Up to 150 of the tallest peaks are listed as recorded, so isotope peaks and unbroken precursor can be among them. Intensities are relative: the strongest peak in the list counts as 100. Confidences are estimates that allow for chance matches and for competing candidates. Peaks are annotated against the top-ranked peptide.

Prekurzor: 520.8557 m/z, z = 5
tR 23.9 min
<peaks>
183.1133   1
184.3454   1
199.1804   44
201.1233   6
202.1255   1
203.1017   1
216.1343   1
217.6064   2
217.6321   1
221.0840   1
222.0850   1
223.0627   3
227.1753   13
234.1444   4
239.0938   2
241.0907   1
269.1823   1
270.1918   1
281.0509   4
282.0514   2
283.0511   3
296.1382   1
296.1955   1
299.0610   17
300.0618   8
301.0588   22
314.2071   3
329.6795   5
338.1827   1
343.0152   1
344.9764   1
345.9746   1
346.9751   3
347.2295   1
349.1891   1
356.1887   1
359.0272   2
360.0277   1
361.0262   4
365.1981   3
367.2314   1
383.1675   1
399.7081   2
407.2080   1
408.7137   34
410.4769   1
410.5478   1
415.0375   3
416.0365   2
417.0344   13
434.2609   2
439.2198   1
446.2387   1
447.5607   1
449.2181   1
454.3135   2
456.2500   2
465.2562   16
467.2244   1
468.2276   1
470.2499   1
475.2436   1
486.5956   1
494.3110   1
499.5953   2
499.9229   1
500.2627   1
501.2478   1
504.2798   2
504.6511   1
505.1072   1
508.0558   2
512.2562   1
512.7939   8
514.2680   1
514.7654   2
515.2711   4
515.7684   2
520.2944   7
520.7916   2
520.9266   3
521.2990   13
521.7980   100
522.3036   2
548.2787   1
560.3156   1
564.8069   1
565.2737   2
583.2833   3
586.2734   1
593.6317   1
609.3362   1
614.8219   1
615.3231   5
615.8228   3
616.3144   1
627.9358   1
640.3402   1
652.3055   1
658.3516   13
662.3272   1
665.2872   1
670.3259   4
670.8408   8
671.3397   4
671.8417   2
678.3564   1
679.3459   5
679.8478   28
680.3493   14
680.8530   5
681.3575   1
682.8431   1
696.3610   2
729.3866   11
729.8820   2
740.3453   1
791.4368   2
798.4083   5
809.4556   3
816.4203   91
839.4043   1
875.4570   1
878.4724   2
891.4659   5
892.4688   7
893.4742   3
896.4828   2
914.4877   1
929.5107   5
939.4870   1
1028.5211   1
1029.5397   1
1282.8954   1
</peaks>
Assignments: y3 +RMK at 434.2609 | y3^2 at 217.6321 | y5 +SH at 658.3516 | y5^2 at 329.6795 | y6 +A at 729.3866 | y6^2 at 365.1981 | y14^2 at 892.4688 | y5-18 at 640.3402 | y6-18^2 at 356.1887
Peptide matches:
- QMPSFPEMVYYIQEKASHRMK	uncertain
Probable second peptide in the scan: LISAHSSLSK, charge 2, m/z 521.80; its peaks: b2 at 227.1753 | y3 at 347.2295 | y5 at 521.2990 | b8 at 809.4556 | y9 at 929.5107

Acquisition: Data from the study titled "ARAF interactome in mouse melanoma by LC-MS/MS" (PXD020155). Taxon: Mus musculus. Proteins were cut into peptides with trypsin. Instrument: Q Exactive HF-X, HCD.